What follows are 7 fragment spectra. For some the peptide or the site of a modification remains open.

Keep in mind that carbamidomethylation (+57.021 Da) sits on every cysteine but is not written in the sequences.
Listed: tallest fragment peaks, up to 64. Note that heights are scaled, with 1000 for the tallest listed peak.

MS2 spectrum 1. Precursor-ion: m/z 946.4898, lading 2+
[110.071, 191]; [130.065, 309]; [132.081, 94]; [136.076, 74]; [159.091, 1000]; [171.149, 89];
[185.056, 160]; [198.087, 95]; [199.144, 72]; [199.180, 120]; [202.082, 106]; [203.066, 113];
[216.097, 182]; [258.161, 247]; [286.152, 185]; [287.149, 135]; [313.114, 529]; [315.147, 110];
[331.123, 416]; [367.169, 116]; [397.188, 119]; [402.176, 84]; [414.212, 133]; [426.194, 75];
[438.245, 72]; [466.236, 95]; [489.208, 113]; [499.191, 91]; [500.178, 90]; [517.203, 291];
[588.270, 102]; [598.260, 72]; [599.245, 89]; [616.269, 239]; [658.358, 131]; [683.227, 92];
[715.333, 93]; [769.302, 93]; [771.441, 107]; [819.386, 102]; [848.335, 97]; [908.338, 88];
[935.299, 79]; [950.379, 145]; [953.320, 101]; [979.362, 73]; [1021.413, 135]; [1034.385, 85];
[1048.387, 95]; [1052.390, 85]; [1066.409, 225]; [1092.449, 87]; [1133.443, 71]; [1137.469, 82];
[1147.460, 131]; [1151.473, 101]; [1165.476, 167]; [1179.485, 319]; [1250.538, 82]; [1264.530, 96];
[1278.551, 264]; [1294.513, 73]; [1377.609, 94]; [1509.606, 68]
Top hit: M(ox)QTFNADLAIIGAGGAGLR
Reliability: tentative
Competing matches: none in contention
Ions assigned:
[110.071, 191] ?; [130.065, 309] ?; [132.081, 94] ?; [136.076, 74] ?; [159.091, 1000] ?; [171.149, 89] ?;
[185.056, 160] ?; [198.087, 95] ?; [199.144, 72] ?; [199.180, 120] ?; [202.082, 106] ?; [203.066, 113] ?;
[216.097, 182] ?; [258.161, 247] ?; [286.152, 185] ?; [287.149, 135] ?; [313.114, 529] ?; [315.147, 110] ?;
[331.123, 416] ?; [367.169, 116] ?; [397.188, 119] ?; [402.176, 84] ?; [414.212, 133] ?; [426.194, 75] ?;
[438.245, 72] ?; [466.236, 95] ?; [489.208, 113] ?; [499.191, 91] ?; [500.178, 90] ?; [517.203, 291] ?;
[588.270, 102] ?; [598.260, 72] ?; [599.245, 89] ?; [616.269, 239] ?; [658.358, 131] y8; [683.227, 92] ?;
[715.333, 93] ?; [769.302, 93] ?; [771.441, 107] y9; [819.386, 102] ?; [848.335, 97] ?; [908.338, 88] ?;
[935.299, 79] ?; [950.379, 145] ?; [953.320, 101] ?; [979.362, 73] ?; [1021.413, 135] ?; [1034.385, 85] ?;
[1048.387, 95] ?; [1052.390, 85] ?; [1066.409, 225] ?; [1092.449, 87] ?; [1133.443, 71] ?; [1137.469, 82] ?;
[1147.460, 131] ?; [1151.473, 101] ?; [1165.476, 167] ?; [1179.485, 319] ?; [1250.538, 82] ?; [1264.530, 96] ?;
[1278.551, 264] ?; [1294.513, 73] ?; [1377.609, 94] ?; [1509.606, 68] ?

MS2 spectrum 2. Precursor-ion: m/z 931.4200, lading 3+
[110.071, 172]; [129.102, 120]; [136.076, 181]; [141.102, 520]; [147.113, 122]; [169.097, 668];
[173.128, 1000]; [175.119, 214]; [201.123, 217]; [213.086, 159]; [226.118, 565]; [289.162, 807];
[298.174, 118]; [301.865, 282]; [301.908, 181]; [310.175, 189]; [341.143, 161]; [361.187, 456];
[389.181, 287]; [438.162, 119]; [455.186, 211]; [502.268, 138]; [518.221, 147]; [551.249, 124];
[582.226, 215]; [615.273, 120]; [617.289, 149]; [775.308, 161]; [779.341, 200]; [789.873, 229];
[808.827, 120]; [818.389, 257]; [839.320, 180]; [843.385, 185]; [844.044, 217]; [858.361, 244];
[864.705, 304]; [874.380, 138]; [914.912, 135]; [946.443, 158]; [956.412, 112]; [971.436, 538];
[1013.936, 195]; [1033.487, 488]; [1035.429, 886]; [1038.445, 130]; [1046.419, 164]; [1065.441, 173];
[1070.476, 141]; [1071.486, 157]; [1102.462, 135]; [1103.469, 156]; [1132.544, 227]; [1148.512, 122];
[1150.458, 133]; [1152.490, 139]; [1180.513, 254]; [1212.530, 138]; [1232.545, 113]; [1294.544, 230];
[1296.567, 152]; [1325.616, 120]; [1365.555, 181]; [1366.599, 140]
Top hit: SLPAGYLDM(ox)IVGGHSQDPVCM(ox)AGDNR
Reliability: firm
Competing matches: none in contention
Precursor mass error: +0.6 ppm
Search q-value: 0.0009
Ions assigned:
[110.071, 172] Imm-H; [129.102, 120] ?; [136.076, 181] Imm-Y; [141.102, 520] ?; [147.113, 122] ?; [169.097, 668] ?;
[173.128, 1000] a2; [175.119, 214] y1; [201.123, 217] b2; [213.086, 159] ?; [226.118, 565] int. PAG; [289.162, 807] y2;
[298.174, 118] b3; [301.865, 282] ?; [301.908, 181] ?; [310.175, 189] ?; [341.143, 161] int. QDP; [361.187, 456] ?;
[389.181, 287] int. PAGY; [438.162, 119] ?; [455.186, 211] ?; [502.268, 138] int. PAGYL; [518.221, 147] y9++; [551.249, 124] ?;
[582.226, 215] ?; [615.273, 120] ?; [617.289, 149] int. PAGYLD; [775.308, 161] ?; [779.341, 200] ?; [789.873, 229] ?;
[808.827, 120] y15++; [818.389, 257] ?; [839.320, 180] y7; [843.385, 185] ?; [844.044, 217] ?; [858.361, 244] y16++;
[864.705, 304] ?; [874.380, 138] y8-CH4SO; [914.912, 135] y17++; [946.443, 158] b9-H2O; [956.412, 112] ?; [971.436, 538] y9-CH4SO;
[1013.936, 195] ?; [1033.487, 488] ?; [1035.429, 886] y9; [1038.445, 130] ?; [1046.419, 164] ?; [1065.441, 173] ?;
[1070.476, 141] y20-CH4SO++; [1071.486, 157] ?; [1102.462, 135] y20++; [1103.469, 156] ?; [1132.544, 227] ?; [1148.512, 122] ?;
[1150.458, 133] y10; [1152.490, 139] ?; [1180.513, 254] ?; [1212.530, 138] y22++; [1232.545, 113] ?; [1294.544, 230] ?;
[1296.567, 152] y24++; [1325.616, 120] ?; [1365.555, 181] y12; [1366.599, 140] ?

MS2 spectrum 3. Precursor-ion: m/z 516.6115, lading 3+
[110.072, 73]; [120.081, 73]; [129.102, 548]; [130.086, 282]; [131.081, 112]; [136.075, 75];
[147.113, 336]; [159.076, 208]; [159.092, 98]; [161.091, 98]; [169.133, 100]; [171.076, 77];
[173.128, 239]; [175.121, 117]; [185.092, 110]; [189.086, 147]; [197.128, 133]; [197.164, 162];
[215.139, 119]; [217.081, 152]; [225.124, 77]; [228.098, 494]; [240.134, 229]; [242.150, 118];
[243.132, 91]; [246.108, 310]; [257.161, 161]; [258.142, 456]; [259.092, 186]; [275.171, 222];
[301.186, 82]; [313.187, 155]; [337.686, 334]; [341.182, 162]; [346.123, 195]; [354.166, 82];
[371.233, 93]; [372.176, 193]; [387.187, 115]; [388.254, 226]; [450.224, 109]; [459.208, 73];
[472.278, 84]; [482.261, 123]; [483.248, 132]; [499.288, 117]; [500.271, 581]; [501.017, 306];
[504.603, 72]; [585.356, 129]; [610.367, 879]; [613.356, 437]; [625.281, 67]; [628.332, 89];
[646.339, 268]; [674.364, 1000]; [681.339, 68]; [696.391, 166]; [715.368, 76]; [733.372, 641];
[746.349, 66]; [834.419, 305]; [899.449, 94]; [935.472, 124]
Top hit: KEELLTTSEELQK
Reliability: firm
Competing matches: none in contention
Precursor mass error: +2.4 ppm
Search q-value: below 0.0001
Ions assigned:
[110.072, 73] ?; [120.081, 73] ?; [129.102, 548] y1-H2O; [130.086, 282] y1-NH3; [131.081, 112] ?; [136.075, 75] ?;
[147.113, 336] y1; [159.076, 208] ?; [159.092, 98] ?; [161.091, 98] ?; [169.133, 100] ?; [171.076, 77] ?;
[173.128, 239] ?; [175.121, 117] ?; [185.092, 110] b3-H2O++; [189.086, 147] ?; [197.128, 133] ?; [197.164, 162] ?;
[215.139, 119] ?; [217.081, 152] ?; [225.124, 77] ?; [228.098, 494] ?; [240.134, 229] b2-H2O; [242.150, 118] ?;
[243.132, 91] ?; [246.108, 310] ?; [257.161, 161] y2-H2O; [258.142, 456] b2; [259.092, 186] ?; [275.171, 222] y2;
[301.186, 82] ?; [313.187, 155] ?; [337.686, 334] ?; [341.182, 162] ?; [346.123, 195] int. SEE; [354.166, 82] int. EEL-H2O;
[371.233, 93] ?; [372.176, 193] int. EEL; [387.187, 115] b3; [388.254, 226] y3; [450.224, 109] ?; [459.208, 73] int. SEEL;
[472.278, 84] a4; [482.261, 123] b4-H2O; [483.248, 132] b4-NH3; [499.288, 117] y4-H2O; [500.271, 581] b4; [501.017, 306] ?;
[504.603, 72] ?; [585.356, 129] a5; [610.367, 879] ?; [613.356, 437] b5; [625.281, 67] ?; [628.332, 89] y5-H2O;
[646.339, 268] y5; [674.364, 1000] ?; [681.339, 68] ?; [696.391, 166] b6-H2O; [715.368, 76] y6-H2O; [733.372, 641] y6;
[746.349, 66] ?; [834.419, 305] y7; [899.449, 94] ?; [935.472, 124] y8

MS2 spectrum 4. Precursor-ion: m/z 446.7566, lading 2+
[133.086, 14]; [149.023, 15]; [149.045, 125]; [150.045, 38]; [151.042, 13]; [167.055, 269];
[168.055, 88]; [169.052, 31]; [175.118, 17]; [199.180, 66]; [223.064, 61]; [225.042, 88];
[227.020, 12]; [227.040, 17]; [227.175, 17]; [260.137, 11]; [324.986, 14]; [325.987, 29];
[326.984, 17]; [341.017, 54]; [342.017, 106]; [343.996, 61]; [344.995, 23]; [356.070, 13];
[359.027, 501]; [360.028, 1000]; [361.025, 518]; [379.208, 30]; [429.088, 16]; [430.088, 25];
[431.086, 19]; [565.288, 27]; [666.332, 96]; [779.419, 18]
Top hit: LLTWGFR
Reliability: good
Competing matches: none in contention
Precursor mass error: +2.2 ppm
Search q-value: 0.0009
Ions assigned:
[133.086, 14] ?; [149.023, 15] ?; [149.045, 125] ?; [150.045, 38] ?; [151.042, 13] ?; [167.055, 269] ?;
[168.055, 88] ?; [169.052, 31] ?; [175.118, 17] y1; [199.180, 66] a2; [223.064, 61] ?; [225.042, 88] ?;
[227.020, 12] ?; [227.040, 17] ?; [227.175, 17] b2; [260.137, 11] ?; [324.986, 14] ?; [325.987, 29] ?;
[326.984, 17] ?; [341.017, 54] ?; [342.017, 106] ?; [343.996, 61] ?; [344.995, 23] ?; [356.070, 13] ?;
[359.027, 501] ?; [360.028, 1000] ?; [361.025, 518] ?; [379.208, 30] y3; [429.088, 16] ?; [430.088, 25] ?;
[431.086, 19] ?; [565.288, 27] y4; [666.332, 96] y5; [779.419, 18] y6

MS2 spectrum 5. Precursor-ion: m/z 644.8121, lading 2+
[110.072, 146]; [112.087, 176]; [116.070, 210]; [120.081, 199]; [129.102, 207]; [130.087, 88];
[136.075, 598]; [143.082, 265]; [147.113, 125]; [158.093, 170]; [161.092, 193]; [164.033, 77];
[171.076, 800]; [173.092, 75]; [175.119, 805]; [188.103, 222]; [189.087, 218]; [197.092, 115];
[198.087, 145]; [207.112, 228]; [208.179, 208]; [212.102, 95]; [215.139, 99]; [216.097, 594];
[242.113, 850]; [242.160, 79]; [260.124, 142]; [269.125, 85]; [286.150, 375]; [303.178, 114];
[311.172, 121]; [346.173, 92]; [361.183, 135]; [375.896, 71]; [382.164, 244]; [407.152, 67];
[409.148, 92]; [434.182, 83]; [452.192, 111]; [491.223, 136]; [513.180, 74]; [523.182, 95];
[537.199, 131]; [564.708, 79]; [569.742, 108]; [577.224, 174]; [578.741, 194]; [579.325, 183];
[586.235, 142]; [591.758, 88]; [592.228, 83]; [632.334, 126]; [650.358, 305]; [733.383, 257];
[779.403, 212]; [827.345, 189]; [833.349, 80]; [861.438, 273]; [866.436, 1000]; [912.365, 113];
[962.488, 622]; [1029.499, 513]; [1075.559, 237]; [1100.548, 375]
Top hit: STAYSEAYLQR
Reliability: firm
Competing matches: none in contention
Precursor mass error: +0.1 ppm
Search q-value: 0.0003
Ions assigned:
[110.072, 146] ?; [112.087, 176] Imm-R-NH3; [116.070, 210] ?; [120.081, 199] ?; [129.102, 207] ?; [130.087, 88] ?;
[136.075, 598] Imm-Y; [143.082, 265] ?; [147.113, 125] ?; [158.093, 170] y1-NH3; [161.092, 193] a2; [164.033, 77] ?;
[171.076, 800] b2-H2O; [173.092, 75] int. TA; [175.119, 805] y1; [188.103, 222] ?; [189.087, 218] b2; [197.092, 115] ?;
[198.087, 145] ?; [207.112, 228] ?; [208.179, 208] ?; [212.102, 95] ?; [215.139, 99] ?; [216.097, 594] ?;
[242.113, 850] b3-H2O; [242.160, 79] ?; [260.124, 142] b3; [269.125, 85] ?; [286.150, 375] y2-NH3; [303.178, 114] y2;
[311.172, 121] ?; [346.173, 92] ?; [361.183, 135] ?; [375.896, 71] ?; [382.164, 244] ?; [407.152, 67] ?;
[409.148, 92] ?; [434.182, 83] ?; [452.192, 111] ?; [491.223, 136] ?; [513.180, 74] ?; [523.182, 95] ?;
[537.199, 131] ?; [564.708, 79] ?; [569.742, 108] ?; [577.224, 174] ?; [578.741, 194] ?; [579.325, 183] y4;
[586.235, 142] ?; [591.758, 88] ?; [592.228, 83] ?; [632.334, 126] ?; [650.358, 305] y5; [733.383, 257] ?;
[779.403, 212] y6; [827.345, 189] ?; [833.349, 80] ?; [861.438, 273] ?; [866.436, 1000] y7; [912.365, 113] ?;
[962.488, 622] ?; [1029.499, 513] y8; [1075.559, 237] ?; [1100.548, 375] ?

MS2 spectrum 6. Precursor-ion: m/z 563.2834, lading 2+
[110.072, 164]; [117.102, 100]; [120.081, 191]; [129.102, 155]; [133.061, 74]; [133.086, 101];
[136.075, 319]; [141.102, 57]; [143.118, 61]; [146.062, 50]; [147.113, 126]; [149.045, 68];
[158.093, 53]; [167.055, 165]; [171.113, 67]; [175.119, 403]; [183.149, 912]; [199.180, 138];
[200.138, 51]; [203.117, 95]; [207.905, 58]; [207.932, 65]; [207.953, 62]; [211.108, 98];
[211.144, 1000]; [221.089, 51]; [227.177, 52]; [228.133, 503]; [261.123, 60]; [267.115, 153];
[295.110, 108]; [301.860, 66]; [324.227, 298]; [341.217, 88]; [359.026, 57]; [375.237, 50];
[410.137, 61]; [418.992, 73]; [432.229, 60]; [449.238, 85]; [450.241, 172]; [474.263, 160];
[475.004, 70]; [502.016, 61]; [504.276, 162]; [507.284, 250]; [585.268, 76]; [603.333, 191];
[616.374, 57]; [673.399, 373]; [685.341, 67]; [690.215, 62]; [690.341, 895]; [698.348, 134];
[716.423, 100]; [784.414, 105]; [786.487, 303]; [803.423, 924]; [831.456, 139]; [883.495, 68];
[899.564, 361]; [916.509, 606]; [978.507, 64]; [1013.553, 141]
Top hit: M(ox)FDIVELSR
Reliability: good
Competing matches: none in contention
Precursor mass error: -1.2 ppm
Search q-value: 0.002
Ions assigned:
[110.072, 164] ?; [117.102, 100] ?; [120.081, 191] Imm-F; [129.102, 155] ?; [133.061, 74] ?; [133.086, 101] ?;
[136.075, 319] ?; [141.102, 57] ?; [143.118, 61] ?; [146.062, 50] ?; [147.113, 126] ?; [149.045, 68] ?;
[158.093, 53] y1-NH3; [167.055, 165] ?; [171.113, 67] ?; [175.119, 403] y1; [183.149, 912] ?; [199.180, 138] ?;
[200.138, 51] ?; [203.117, 95] ?; [207.905, 58] ?; [207.932, 65] ?; [207.953, 62] ?; [211.108, 98] ?;
[211.144, 1000] ?; [221.089, 51] ?; [227.177, 52] ?; [228.133, 503] ?; [261.123, 60] ?; [267.115, 153] a2;
[295.110, 108] b2; [301.860, 66] ?; [324.227, 298] ?; [341.217, 88] ?; [359.026, 57] ?; [375.237, 50] y3;
[410.137, 61] b3; [418.992, 73] ?; [432.229, 60] ?; [449.238, 85] ?; [450.241, 172] ?; [474.263, 160] ?;
[475.004, 70] ?; [502.016, 61] ?; [504.276, 162] y4; [507.284, 250] ?; [585.268, 76] ?; [603.333, 191] ?;
[616.374, 57] ?; [673.399, 373] ?; [685.341, 67] ?; [690.215, 62] ?; [690.341, 895] ?; [698.348, 134] ?;
[716.423, 100] y6; [784.414, 105] ?; [786.487, 303] ?; [803.423, 924] ?; [831.456, 139] y7; [883.495, 68] ?;
[899.564, 361] ?; [916.509, 606] ?; [978.507, 64] ?; [1013.553, 141] ?

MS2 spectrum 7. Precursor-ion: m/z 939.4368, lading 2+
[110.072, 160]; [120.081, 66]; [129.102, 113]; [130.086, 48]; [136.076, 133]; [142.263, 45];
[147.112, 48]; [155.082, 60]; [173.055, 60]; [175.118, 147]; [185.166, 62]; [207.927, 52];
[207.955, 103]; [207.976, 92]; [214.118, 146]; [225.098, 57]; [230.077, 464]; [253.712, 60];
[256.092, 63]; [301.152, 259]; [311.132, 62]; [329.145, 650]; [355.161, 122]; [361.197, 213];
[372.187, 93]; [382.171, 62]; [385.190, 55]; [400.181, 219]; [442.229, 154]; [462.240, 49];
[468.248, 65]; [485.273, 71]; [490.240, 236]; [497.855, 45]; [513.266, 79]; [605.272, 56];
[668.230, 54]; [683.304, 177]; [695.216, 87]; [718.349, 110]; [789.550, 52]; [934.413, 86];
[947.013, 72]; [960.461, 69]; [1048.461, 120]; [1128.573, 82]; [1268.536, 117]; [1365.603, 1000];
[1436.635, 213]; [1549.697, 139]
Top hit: DGGVIAPGYNSELDEWR
Reliability: firm
Competing matches: none in contention
Precursor mass error: -0.1 ppm
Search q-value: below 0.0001
Ions assigned:
[110.072, 160] ?; [120.081, 66] ?; [129.102, 113] ?; [130.086, 48] ?; [136.076, 133] Imm-Y; [142.263, 45] ?;
[147.112, 48] ?; [155.082, 60] int. PG; [173.055, 60] b2; [175.118, 147] y1; [185.166, 62] ?; [207.927, 52] ?;
[207.955, 103] ?; [207.976, 92] ?; [214.118, 146] int. GGV; [225.098, 57] ?; [230.077, 464] b3; [253.712, 60] ?;
[256.092, 63] ?; [301.152, 259] a4; [311.132, 62] b4-H2O; [329.145, 650] b4; [355.161, 122] ?; [361.197, 213] y2;
[372.187, 93] ?; [382.171, 62] ?; [385.190, 55] ?; [400.181, 219] ?; [442.229, 154] b5; [462.240, 49] ?;
[468.248, 65] ?; [485.273, 71] a6; [490.240, 236] y3; [497.855, 45] ?; [513.266, 79] b6; [605.272, 56] y4;
[668.230, 54] ?; [683.304, 177] y11++; [695.216, 87] ?; [718.349, 110] y5; [789.550, 52] ?; [934.413, 86] y7;
[947.013, 72] ?; [960.461, 69] ?; [1048.461, 120] y8; [1128.573, 82] ?; [1268.536, 117] y10; [1365.603, 1000] y11;
[1436.635, 213] y12; [1549.697, 139] ?

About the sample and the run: The digestion used trypsin. Precursors were fragmented using HCD; instrument: Q Exactive.